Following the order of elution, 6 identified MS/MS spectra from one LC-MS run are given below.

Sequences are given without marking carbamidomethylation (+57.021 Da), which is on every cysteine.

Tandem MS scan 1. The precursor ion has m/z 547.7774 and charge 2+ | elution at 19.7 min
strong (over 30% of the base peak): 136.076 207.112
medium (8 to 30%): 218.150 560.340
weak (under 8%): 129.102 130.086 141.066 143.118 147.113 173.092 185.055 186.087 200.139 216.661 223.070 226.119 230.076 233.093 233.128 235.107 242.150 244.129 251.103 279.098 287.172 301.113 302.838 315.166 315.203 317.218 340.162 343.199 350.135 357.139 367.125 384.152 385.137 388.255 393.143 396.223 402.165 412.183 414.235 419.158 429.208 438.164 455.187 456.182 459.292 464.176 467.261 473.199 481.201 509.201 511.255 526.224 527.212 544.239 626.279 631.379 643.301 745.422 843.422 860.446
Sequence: AYDNATAAVAK 99%
Monoisotopic mass: 1093.5404 Da
Mass error: -0.1 ppm
Cleavages seen: 9 of 10
Observed mass: 1093.540 Da
Stretches of unproven order: A1-Y2
Peak annotations: 129.10 -> y1-H2O, 130.09 -> y1-NH3, 136.08 -> imm. Y, 147.11 -> y1, 173.09 -> internal AT, 186.09 -> internal NA, 200.14 -> y2-H2O, 207.11 -> a2, 218.15 -> y2, 226.12 -> internal ATA-H2O, 230.08 -> internal DN, 235.11 -> b2, 242.15 -> internal AAV, 244.13 -> internal ATA, 251.10 -> internal YD-CO, 279.10 -> internal YD, 301.11 -> internal DNA, 315.17 -> internal ATAA, 317.22 -> y3, 343.20 -> internal TAAV, 350.14 -> b3, 388.26 -> y4, 393.14 -> internal YDN, 402.17 -> internal DNAT, 459.29 -> y5, 464.18 -> b4, 560.34 -> y6, 631.38 -> y7, 745.42 -> y8, 843.42 -> y9-NH3, 860.45 -> y9

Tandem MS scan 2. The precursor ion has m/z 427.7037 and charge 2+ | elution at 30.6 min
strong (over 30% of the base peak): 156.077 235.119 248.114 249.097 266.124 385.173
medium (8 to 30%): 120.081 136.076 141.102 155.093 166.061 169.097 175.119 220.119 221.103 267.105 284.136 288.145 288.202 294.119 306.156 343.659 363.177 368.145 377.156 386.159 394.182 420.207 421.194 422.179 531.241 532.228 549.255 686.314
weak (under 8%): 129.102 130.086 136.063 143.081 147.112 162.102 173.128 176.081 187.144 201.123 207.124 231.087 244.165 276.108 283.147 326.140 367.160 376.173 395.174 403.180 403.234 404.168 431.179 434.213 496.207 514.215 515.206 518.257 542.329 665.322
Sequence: HEQTDPK 90%
Monoisotopic mass: 853.3930 Da
Mass error: -0.2 ppm
Cleavages seen: 5 of 6
Observed mass: 853.393 Da
Stretches of unproven order: H1-E2
Peak annotations: 129.10 -> y1-H2O, 130.09 -> y1-NH3, 147.11 -> y1, 244.17 -> y2, 249.10 -> b2-H2O, 267.11 -> b2, 377.16 -> b3-H2O, 395.17 -> b3, 496.21 -> b4

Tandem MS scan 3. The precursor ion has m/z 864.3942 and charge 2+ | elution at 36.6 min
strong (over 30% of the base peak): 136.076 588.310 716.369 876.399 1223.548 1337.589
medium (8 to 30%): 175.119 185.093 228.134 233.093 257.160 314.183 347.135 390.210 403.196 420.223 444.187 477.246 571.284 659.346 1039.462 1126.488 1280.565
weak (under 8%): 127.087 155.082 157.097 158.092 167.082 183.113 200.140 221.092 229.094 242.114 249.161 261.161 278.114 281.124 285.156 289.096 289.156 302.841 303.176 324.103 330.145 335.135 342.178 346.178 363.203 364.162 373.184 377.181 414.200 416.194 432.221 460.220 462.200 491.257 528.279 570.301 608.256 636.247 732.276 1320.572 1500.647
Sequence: GGLYGGPSYCGAPTSQR 99%
Monoisotopic mass: 1726.7733 Da
Mass error: +0.3 ppm
Cleavages seen: 14 of 16
Observed mass: 1726.774 Da
Stretches of unproven order: G1-L3
Peak annotations: 127.09 -> internal GP-CO, 136.08 -> imm. Y, 155.08 -> internal GP, 157.10 -> internal PS-CO, 158.09 -> y1-NH3, 167.08 -> internal PS-H2O, 175.12 -> y1, 185.09 -> internal PS, 200.14 -> a3, 221.09 -> internal YG, 228.13 -> b3, 242.11 -> internal GPS, 278.11 -> internal YGG, 289.10 -> internal CGA, 303.18 -> y2, 324.10 -> internal YC, 373.18 -> b4-H2O, 390.21 -> y3, 414.20 -> internal PTSQ, 491.26 -> y4, 570.30 -> y5-H2O, 571.28 -> y5-NH3, 588.31 -> y5, 636.25 -> internal PSYCGA, 659.35 -> y6, 716.37 -> y7, 876.40 -> y8, 1039.46 -> y9, 1126.49 -> y10, 1223.55 -> y11, 1280.57 -> y12, 1320.57 -> b14-H2O, 1337.59 -> y13, 1500.65 -> y14

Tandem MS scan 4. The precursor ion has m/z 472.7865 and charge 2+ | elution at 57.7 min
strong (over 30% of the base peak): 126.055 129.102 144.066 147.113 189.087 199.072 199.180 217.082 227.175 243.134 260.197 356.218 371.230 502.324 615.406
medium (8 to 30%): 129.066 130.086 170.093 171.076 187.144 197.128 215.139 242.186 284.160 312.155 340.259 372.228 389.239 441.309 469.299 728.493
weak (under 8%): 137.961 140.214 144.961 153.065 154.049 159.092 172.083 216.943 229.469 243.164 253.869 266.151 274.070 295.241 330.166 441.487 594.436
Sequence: DTLLLELK 98%
Monoisotopic mass: 943.5590 Da
Mass error: -0.6 ppm
Cleavages seen: 6 of 7
Observed mass: 943.558 Da
Stretches of unproven order: D1-T2
Peak annotations: 129.10 -> y1-H2O, 130.09 -> y1-NH3, 147.11 -> y1, 187.14 -> internal TL-CO, 189.09 -> a2, 197.13 -> internal TL-H2O, 199.07 -> b2-H2O, 199.18 -> internal LL-CO, 215.14 -> internal TL, 217.08 -> b2, 227.18 -> internal LL, 242.19 -> y2-H2O, 243.13 -> internal LE, 260.20 -> y2, 312.16 -> b3-H2O, 330.17 -> b3, 340.26 -> internal LLL, 356.22 -> internal LLE, 371.23 -> y3-H2O, 389.24 -> y3, 441.31 -> internal TLLL, 469.30 -> internal LLLE, 502.32 -> y4, 615.41 -> y5, 728.49 -> y6

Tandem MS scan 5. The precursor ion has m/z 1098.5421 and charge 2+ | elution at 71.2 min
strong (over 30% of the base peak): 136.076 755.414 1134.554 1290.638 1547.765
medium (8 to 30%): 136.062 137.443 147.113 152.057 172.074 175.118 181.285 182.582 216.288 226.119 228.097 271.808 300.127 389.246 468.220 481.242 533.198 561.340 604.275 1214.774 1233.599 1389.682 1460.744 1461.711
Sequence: YSQGNVSAVGVTYDGHTALTR 90%
Monoisotopic mass: 2195.0607 Da
Mass error: +4.1 ppm
Cleavages seen: 9 of 20
Observed mass: 2195.070 Da
Stretches of unproven order: Y1-V6, A8-V9, T12-D14, G15-H16, T17-A18, L19-T20
Peak annotations: 136.08 -> imm. Y, 175.12 -> y1, 300.13 -> internal QGN, 389.25 -> y3, 533.20 -> b5-NH3, 561.34 -> y5, 755.41 -> y7, 1134.55 -> y10, 1233.60 -> y11, 1290.64 -> y12, 1460.74 -> y14, 1547.77 -> y15

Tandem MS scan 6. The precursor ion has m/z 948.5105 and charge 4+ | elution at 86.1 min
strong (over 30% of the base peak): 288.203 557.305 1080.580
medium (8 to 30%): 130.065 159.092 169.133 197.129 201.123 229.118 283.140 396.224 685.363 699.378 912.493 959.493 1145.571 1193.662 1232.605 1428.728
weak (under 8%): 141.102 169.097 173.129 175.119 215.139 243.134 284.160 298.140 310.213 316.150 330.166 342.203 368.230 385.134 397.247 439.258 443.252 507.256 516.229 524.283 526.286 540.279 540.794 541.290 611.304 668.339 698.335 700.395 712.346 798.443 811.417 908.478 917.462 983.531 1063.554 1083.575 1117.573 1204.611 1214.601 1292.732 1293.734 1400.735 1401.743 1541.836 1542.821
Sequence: DLSLNRPYWSPVIEGDTLTVELVLPANLQPGDLR 99%
Monoisotopic mass: 3789.9941 Da
Mass error: +4.9 ppm
Cleavages seen: 18 of 33
Observed mass: 3790.013 Da
Stretches of unproven order: D1-L2, L4-N5, P7-Y8, P11-V12, I13-L22, P30-D32
Peak annotations: 141.10 -> internal PA-CO, 159.09 -> imm. W, 169.10 -> internal PA, 169.13 -> internal PV-CO, 175.12 -> y1, 197.13 -> internal PV, 201.12 -> a2, 215.14 -> internal TL, 229.12 -> b2, 243.13 -> internal IE, 283.14 -> internal PAN, 284.16 -> internal SPV, 288.20 -> y2, 298.14 -> b3-H2O, 310.21 -> internal PVI, 316.15 -> b3, 330.17 -> internal DTL, 342.20 -> internal VIE, 396.22 -> internal LPAN, 397.25 -> internal SPVI, 439.26 -> internal PVIE, 443.25 -> internal LTVE, 524.28 -> internal PANLQ, 540.28 -> y5-NH3, 540.79 -> y10^2+, 557.31 -> y5, 611.30 -> internal PVIEGD, 668.34 -> y6-NH3, 685.36 -> y6, 699.38 -> b6, 798.44 -> y7, 912.49 -> y8, 959.49 -> b8, 983.53 -> y9, 1063.55 -> y10-NH3, 1080.58 -> y10, 1083.58 -> y29^3+, 1117.57 -> a9, 1145.57 -> b9, 1193.66 -> y11, 1204.61 -> a10, 1214.60 -> b10-H2O, 1232.61 -> b10, 1292.73 -> y12, 1293.73 -> y12 13C, 1400.74 -> a12, 1401.74 -> a12 13C, 1428.73 -> b12

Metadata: Protease: trypsin. These spectra were measured on Q Exactive HF.